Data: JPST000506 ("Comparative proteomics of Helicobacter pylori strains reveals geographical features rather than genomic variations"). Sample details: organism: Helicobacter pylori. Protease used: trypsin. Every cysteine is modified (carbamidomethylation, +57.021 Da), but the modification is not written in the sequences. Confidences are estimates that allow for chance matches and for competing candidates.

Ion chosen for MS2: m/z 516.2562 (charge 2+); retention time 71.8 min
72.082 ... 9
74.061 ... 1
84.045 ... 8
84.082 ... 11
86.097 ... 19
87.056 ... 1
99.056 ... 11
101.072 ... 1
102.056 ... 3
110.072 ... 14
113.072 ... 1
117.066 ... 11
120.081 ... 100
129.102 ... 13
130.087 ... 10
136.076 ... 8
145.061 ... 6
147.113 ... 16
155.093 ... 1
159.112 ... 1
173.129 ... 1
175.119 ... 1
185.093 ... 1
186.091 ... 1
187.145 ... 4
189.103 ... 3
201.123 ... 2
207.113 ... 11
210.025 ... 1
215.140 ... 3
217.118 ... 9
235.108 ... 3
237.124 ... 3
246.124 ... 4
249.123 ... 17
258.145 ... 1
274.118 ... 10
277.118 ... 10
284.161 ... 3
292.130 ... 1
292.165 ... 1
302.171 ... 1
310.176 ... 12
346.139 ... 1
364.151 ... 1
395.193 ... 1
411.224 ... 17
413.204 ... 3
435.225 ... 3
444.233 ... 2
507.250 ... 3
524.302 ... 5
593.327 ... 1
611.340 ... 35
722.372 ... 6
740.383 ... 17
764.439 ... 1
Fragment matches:
147.113	y1
310.176	y2
411.224	y3
611.340	y5
740.383	y6
444.233	y7^2
145.061	b2
292.130	b3
129.102	y1-18
130.087	y1-17
292.165	y2-18
593.327	y5-18
722.372	y6-18
435.225	y7-18^2
274.118	b3-18
117.066	a2
507.250	precursor-18^2
173.129	int(SI-28)
187.145	int(IT-28)
201.123	int(SI)
207.113	int(SF-28)
215.140	int(IT)
235.108	int(SF)
249.123	int(FE-28)
277.118	int(FE)
284.161	int(SIT-18)
302.171	int(SIT)
346.139	int(SFE-18)
364.151	int(SFE)
74.061	imm(T)
84.045	imm(E-18)
84.082	imm(K-17)
86.097	imm(L/I)
102.056	imm(E)
120.081	imm(F)
136.076	imm(Y)
Candidates:
1. GSFESITYK 0.99
Bonds covered: 6 of 8; Specificity: one end was not made by the enzyme